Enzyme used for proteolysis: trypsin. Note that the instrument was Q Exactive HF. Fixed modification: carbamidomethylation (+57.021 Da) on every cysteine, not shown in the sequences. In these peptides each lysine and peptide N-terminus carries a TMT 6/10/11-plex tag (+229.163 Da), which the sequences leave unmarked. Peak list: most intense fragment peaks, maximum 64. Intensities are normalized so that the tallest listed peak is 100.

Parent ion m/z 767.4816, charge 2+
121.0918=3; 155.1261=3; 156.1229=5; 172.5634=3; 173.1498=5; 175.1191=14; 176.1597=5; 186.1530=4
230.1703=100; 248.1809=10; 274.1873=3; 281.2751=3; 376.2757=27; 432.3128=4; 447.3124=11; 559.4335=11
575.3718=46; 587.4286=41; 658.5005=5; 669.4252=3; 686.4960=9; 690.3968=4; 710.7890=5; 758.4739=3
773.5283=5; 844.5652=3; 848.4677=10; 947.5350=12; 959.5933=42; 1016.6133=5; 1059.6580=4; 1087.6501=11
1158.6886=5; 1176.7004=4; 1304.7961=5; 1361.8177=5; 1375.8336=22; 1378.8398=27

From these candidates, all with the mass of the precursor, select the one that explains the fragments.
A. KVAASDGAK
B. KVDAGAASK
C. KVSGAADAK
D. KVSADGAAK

D, namely KVSADGAAK. A count of matched b and y ions gives 8 for A, 6 for B, 9 for C and 14 for D.

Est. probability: 0.99
Peaks accounted for:
* 230.1703 = cleaved tag
* 376.2757 = y1
* 447.3124 = y2
* 559.4335 = a1
* 575.3718 = y4
* 587.4286 = b1
* 658.5005 = a2
* 686.4960 = b2
* 690.3968 = y5
* 758.4739 = prec-H2O^2
* 773.5283 = b3
* 844.5652 = b4
* 848.4677 = y7
* 947.5350 = y8
* 959.5933 = b5
* 1016.6133 = b6
* 1059.6580 = a7
* 1087.6501 = b7
* 1158.6886 = b8